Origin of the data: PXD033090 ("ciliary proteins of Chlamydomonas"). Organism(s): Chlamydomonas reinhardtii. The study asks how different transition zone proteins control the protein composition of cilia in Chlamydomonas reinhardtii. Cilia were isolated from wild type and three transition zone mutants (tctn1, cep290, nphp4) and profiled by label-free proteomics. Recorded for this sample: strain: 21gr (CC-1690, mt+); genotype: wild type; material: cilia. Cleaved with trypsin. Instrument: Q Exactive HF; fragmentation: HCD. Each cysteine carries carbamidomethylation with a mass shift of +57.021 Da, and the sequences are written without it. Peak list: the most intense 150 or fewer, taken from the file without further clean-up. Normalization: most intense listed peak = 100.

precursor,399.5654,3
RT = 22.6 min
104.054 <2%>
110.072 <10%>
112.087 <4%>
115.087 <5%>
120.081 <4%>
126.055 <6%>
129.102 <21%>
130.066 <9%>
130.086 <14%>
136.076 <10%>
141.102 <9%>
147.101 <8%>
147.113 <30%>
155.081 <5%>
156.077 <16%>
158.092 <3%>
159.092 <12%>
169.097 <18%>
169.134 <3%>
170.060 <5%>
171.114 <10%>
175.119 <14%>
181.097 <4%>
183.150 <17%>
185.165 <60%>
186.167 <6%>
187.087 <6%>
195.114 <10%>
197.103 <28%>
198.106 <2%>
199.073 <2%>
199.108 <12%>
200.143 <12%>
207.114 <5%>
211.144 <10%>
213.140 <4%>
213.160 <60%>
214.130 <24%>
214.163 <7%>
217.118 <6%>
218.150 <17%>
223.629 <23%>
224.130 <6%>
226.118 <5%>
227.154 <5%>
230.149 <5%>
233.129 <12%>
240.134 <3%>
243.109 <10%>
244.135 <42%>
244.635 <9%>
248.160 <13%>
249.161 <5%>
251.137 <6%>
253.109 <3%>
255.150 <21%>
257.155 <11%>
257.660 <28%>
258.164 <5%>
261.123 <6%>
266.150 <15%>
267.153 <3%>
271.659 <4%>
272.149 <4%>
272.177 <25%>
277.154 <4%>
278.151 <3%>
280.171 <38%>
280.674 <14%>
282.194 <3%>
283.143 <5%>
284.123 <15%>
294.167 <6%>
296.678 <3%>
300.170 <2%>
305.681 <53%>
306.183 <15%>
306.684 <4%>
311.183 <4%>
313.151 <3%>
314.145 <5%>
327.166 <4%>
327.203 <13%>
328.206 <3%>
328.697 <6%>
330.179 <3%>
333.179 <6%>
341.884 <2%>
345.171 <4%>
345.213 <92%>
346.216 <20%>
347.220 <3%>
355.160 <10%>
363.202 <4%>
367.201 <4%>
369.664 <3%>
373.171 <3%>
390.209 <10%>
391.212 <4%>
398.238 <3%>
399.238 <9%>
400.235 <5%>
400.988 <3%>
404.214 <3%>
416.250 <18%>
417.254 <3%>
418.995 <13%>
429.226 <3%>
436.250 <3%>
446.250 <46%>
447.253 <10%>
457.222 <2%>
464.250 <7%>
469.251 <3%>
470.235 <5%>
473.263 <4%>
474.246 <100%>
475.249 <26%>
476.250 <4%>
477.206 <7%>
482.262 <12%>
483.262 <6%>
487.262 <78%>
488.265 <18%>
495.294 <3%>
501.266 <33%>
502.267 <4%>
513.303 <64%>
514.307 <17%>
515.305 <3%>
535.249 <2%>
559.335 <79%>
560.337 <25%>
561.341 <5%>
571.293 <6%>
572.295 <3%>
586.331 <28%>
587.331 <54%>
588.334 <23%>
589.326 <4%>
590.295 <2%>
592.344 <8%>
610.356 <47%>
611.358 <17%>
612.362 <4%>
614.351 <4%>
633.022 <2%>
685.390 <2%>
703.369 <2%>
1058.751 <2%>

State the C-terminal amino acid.
Lysine [K].

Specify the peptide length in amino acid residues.
The peptide has 11 residues.

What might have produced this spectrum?
GRPYIPPAPTK
Match confidence: 0.99

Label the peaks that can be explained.
- 112.087: imm R-NH3
- 129.102: y1-H2O
- 130.086: y1-NH3
- 136.076: imm Y
- 147.113: y1
- 197.103: b2-NH3
- 198.106: b2-NH3 M+1
- 214.130: b2
- 230.149: y2-H2O
- 248.160: y2
- 249.161: y2 M+1
- 257.155: y5++
- 266.150: internal PPA
- 267.153: internal PPA M+1
- 294.167: b5++
- 296.678: y6-H2O++
- 305.681: y6++
- 306.183: y6++ M+1
- 306.684: y6++ M+2
- 311.183: b3
- 327.203: y3-H2O
- 328.206: y3-H2O M+1
- 345.213: y3
- 346.216: y3 M+1
- 347.220: y3 M+2
- 363.202: internal PPAP
- 398.238: y4-H2O
- 416.250: y4
- 417.254: y4 M+1
- 446.250: a4
- 447.253: a4 M+1
- 457.222: b4-NH3
- 464.250: internal PPAPT
- 474.246: b4
- 475.249: b4 M+1
- 476.250: b4 M+2
- 495.294: y5-H2O
- 513.303: y5
- 514.307: y5 M+1
- 559.335: a5
- 560.337: a5 M+1
- 561.341: a5 M+2
- 587.331: b5
- 588.334: b5 M+1
- 592.344: y6-H2O
- 610.356: y6
- 611.358: y6 M+1
- 612.362: y6 M+2

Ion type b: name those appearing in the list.
b2, b3, b4 and b5.

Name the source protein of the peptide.
Cilia- and flagella-associated protein 77 (CFAP77, A8IB22), residues 197 to 207 (shared; other genes: 1).

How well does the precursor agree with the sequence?
A theoretical m/z of 399.5644 puts the error at +2.5 ppm.